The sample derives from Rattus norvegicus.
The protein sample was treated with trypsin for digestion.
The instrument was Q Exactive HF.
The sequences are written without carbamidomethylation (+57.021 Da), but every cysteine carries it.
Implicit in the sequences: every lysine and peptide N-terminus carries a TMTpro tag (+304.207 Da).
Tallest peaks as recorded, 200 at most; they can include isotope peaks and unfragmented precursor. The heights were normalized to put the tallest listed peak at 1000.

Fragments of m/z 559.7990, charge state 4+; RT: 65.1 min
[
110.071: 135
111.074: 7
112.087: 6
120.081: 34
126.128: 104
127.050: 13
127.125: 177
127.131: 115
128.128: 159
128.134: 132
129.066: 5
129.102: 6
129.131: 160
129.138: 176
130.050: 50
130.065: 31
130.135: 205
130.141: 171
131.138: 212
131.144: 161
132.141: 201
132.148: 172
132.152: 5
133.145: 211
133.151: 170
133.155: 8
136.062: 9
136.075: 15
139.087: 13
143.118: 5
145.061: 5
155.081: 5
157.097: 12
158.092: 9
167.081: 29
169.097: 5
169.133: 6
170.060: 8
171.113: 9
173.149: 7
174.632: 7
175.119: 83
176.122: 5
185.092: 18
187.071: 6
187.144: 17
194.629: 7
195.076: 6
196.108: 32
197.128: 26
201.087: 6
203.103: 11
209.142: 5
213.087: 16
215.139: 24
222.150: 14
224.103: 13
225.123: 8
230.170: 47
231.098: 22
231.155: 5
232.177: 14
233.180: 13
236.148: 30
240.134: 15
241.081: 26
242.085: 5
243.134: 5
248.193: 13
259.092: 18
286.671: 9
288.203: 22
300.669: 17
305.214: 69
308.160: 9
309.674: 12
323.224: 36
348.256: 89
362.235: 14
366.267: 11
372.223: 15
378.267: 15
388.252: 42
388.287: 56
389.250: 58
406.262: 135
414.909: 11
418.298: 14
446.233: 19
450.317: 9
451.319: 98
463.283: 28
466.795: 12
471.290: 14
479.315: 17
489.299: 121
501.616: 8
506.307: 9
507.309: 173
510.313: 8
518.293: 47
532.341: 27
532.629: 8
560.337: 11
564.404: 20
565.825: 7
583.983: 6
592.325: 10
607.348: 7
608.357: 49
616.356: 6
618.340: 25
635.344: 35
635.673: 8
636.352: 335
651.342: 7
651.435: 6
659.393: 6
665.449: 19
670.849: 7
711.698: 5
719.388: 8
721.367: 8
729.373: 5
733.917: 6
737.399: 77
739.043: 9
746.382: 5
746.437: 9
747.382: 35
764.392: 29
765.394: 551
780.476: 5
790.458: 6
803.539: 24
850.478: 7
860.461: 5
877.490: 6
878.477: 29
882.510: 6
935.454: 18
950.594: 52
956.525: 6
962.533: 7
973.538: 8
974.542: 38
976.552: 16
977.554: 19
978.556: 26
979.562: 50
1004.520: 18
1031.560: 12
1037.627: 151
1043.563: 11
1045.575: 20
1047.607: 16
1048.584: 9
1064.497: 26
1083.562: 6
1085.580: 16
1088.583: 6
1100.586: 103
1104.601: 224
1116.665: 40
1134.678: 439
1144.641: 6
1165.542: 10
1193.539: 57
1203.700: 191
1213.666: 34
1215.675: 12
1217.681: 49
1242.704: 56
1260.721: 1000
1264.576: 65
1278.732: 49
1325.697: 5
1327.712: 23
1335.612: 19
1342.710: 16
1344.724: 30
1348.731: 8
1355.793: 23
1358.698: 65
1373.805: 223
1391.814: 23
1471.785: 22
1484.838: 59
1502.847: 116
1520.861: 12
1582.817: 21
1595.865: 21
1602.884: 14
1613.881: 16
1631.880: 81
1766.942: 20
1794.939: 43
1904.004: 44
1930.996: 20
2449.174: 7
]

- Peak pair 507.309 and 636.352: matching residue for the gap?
  The step is 129.043; glutamate (E) has residue mass 129.043 and matches it.

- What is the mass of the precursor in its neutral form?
  With 1.00728 as the proton mass, (m/z − 1.00728) × 4 = 2235.167 Da.

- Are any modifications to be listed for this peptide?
  Yes (phosphorylation on S7).

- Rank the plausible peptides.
  - TTEELGS[Phospho]PSKETIR, 99%

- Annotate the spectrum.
  112.087 immonium R-NH3, 126.128 reporter, 127.125 reporter, 127.131 reporter, 128.128 reporter, 128.134 reporter, 129.131 reporter, 129.138 reporter, 130.135 reporter, 130.141 reporter, 131.138 reporter, 131.144 reporter, 132.141 reporter, 132.148 reporter, 132.152 reporter, 133.145 reporter, 133.151 reporter, 133.155 reporter, 143.118 int(LG-CO), 157.097 int(PS-CO), 158.092 y1-NH3, 167.081 int(PS-H2O), 171.113 int(LG), 175.119 y1, 176.122 y1 iso1, 185.092 int(PS), 187.144 int(TI-CO), 197.128 int(TI-H2O), 203.103 int(TE-CO), 213.087 int(TE-H2O), 215.139 int(TI), 225.123 int(EL-H2O), 231.098 int(TE), 241.081 int(EE-H2O), 242.085 int(EE-H2O) iso1, 243.134 int(EL), 259.092 int(EE), 288.203 y2, 305.214 whole tag, 372.223 y3-NH3, 378.267 a1, 389.250 y3, 406.262 b1, 466.795 y5-H2O²⁺, 479.315 a2, 489.299 b2-H2O, 507.309 b2, 510.313 y6-H2O²⁺, 518.293 y4, 608.357 a3, 618.340 b3-H2O, 636.352 b3, 651.342 y8²⁺, 670.849 y9-H2O²⁺, 737.399 a4, 746.437 int(PSKE), 747.382 b4-H2O, 765.394 b4, 850.478 a5, 860.461 b5-H2O, 878.477 b5, 950.594 y5, 1004.520 b7-H3PO4, 1037.627 y6, 1116.665 y7-H2O, 1134.678 y7, 1203.700 y8-H3PO4, 1260.721 y9-H3PO4, 1358.698 y9, 1373.805 y10-H3PO4, 1471.785 y10, 1502.847 y11-H3PO4, 1582.817 y11-H2O, 1631.880 y12-H3PO4

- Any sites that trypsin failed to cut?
  Missed sites: 1, after K10.

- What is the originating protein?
  RNA uridylyltransferase (Tut7, A0A8I6GE00), residues 699 to 712; number of other genes with the same peptide: 1.

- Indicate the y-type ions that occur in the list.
  y1, y2, y3, y4, y5, y6, y7, y8, y9 and y10.